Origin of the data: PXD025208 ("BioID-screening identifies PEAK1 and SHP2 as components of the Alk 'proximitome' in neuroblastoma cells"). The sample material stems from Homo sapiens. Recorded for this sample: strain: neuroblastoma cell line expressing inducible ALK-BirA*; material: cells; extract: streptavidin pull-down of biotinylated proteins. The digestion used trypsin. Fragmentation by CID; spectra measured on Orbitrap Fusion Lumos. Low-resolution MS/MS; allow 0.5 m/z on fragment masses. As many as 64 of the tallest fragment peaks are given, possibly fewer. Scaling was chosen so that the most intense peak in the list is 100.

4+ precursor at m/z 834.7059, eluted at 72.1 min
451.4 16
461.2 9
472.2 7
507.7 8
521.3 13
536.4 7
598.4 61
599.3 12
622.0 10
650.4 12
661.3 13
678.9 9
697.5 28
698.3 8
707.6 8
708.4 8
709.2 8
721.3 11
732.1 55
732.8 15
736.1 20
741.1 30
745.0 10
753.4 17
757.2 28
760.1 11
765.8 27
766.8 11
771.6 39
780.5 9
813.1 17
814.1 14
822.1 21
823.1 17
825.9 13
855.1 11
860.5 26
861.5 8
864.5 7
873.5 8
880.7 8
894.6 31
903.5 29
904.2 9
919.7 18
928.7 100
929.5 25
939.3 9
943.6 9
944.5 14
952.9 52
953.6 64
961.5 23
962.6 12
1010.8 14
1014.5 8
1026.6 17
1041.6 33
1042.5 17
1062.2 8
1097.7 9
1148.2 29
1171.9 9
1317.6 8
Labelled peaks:
  461.2 y4
  661.3 y6 +TV
  873.5 y8 +VI
  944.5 y9 +A
  1041.6 y10 +P
  741.1 y15 2+
  721.3 b11 2+
  757.2 b12 2+ +A
  864.5 b14 2+ +NT
  928.7 b15 2+ +Q
  1062.2 b18 2+ +PGL
  1097.7 b19 2+ +A
  1148.2 b20 2+ +T
  919.7 b15-H2O 2+
  521.3 a2 or y10 2+
  1042.5 y10 isotope
Ranking:
- [+304.2071]-FPSNSPVTHVAANTQPGLATPAVITVTANR [strong]
PTMs: a TMTpro tag on the N-terminus | Elemental formula: C141[13C]7H240N40[15N]2O45 | Monoisotopic mass: 3334.7958 Da | Precursor error: -0.4 ppm | Share of listed intensity explained: 29% | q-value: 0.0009 | Protein match: Lipopolysaccharide-responsive and beige-like anchor protein (LRBA, P50851) | Protein positions: 2514-2543 | Species: Homo sapiens | Measured neutral mass: 3334.794 Da